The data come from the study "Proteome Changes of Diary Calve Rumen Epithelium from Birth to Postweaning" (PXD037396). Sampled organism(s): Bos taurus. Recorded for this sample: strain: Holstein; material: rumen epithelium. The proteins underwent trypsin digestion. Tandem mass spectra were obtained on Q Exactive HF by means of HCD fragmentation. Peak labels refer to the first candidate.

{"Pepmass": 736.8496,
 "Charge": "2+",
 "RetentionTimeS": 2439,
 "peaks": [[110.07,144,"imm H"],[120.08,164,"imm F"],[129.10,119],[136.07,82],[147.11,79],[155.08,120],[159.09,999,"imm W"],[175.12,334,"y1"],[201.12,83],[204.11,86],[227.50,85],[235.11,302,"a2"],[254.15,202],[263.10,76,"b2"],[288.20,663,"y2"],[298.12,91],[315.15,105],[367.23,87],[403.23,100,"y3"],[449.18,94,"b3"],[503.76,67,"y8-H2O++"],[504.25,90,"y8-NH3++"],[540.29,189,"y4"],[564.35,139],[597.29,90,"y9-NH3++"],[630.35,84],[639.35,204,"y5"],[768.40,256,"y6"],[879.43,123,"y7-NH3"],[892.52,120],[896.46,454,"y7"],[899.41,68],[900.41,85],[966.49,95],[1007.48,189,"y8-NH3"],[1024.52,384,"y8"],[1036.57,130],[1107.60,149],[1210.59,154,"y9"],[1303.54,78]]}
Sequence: DFWQQEVHDIR (99%)
Mods: none
Molecular formula: C66H93N19O20
Monoisotopic mass: 1471.6844 Da
Precursor error: +0.1 ppm
Explained intensity: 71%